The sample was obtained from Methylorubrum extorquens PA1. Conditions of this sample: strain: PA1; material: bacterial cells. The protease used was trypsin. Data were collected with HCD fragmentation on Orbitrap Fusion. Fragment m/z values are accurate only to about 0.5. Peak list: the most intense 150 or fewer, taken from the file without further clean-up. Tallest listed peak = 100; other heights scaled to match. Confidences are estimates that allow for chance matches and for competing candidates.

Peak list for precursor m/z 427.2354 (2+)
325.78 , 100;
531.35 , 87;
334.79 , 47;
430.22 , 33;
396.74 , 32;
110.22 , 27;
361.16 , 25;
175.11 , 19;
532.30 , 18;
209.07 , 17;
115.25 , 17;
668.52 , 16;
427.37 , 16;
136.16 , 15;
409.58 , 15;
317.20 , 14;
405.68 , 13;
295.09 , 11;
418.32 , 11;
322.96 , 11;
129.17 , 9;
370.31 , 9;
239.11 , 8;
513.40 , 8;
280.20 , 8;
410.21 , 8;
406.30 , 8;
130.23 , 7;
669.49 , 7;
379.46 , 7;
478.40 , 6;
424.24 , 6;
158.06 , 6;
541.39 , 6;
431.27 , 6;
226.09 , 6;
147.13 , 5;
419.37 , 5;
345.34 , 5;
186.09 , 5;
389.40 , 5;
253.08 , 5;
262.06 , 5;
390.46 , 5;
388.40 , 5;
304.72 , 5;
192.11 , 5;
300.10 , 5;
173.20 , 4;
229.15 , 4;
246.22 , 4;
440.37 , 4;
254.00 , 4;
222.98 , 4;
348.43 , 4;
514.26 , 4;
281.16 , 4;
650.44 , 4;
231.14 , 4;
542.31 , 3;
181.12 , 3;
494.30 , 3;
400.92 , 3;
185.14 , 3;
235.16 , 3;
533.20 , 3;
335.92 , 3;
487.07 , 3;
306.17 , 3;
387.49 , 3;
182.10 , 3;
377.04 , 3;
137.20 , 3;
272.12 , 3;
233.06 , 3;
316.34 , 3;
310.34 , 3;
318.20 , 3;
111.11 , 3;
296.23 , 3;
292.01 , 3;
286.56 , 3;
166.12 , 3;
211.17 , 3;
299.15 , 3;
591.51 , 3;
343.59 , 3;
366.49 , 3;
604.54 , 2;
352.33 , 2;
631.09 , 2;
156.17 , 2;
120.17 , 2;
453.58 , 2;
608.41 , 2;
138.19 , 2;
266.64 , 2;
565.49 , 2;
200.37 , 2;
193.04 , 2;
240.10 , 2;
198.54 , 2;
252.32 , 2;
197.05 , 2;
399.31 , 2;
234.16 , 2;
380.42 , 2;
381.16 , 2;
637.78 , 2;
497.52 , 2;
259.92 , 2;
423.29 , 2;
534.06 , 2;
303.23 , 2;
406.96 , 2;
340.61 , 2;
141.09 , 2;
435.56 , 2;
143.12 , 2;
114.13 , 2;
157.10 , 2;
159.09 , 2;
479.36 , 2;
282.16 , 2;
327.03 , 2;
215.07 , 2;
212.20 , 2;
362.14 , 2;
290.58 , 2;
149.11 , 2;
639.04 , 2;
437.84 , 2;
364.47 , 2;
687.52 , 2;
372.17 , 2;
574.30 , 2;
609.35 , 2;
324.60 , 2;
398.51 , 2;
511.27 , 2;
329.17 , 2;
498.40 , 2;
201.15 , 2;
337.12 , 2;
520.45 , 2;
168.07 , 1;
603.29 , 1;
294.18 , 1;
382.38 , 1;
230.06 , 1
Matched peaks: {"110.22": "immonium H", "115.25": "b1", "175.11": "y1", "186.09": "b2", "246.22": "y2", "295.09": "a3", "317.20": "y3", "322.96": "b3", "325.78": "y6-H2O++", "334.79": "y6++", "370.31": "y7++", "418.32": "parent-H2O++", "424.24": "b4", "430.22": "y4", "431.27": "y4 M+1", "513.40": "y5-H2O", "531.35": "y5", "532.30": "y5 M+1", "608.41": "b6", "668.52": "y6", "669.49": "y6 M+1"}
Match: (+43.01)-AAHTLAAR - fairly confident
Molecular formula: C35H60N14O11
Monoisotopic mass: 852.4566 Da
Precursor error: -0.4 ppm